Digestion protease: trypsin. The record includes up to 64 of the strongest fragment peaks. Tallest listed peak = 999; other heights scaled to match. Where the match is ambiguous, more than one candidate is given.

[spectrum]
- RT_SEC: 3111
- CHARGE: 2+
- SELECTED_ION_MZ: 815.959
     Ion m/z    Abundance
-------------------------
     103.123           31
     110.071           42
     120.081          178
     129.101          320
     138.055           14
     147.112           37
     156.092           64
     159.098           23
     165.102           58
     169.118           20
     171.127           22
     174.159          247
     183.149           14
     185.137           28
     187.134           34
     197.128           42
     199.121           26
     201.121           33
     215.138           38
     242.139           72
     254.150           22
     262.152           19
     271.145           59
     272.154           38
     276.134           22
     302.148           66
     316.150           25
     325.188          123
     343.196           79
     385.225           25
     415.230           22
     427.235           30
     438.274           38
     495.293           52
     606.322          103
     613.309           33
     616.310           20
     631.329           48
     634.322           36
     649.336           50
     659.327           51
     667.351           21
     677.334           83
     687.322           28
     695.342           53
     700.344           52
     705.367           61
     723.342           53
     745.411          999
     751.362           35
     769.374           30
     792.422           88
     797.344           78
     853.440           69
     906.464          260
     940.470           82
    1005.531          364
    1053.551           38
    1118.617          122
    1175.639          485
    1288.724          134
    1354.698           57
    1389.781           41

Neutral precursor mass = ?
It comes to 1629.903 Da, via (m/z − 1.00728) × 2.

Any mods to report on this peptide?
No, nothing to report.

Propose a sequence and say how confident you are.
GALTLGIVNSVGSSISR (prob. 0.99)

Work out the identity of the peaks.
262.15 → y2
606.32 → y6
792.42 → y8
906.46 → y9
1005.53 → y10
1118.62 → y11
1175.64 → y12
1288.72 → y13
1389.78 → y14
343.20 → b4
325.19 → b4-H2O
438.27 → b5-H2O
495.29 → b6-H2O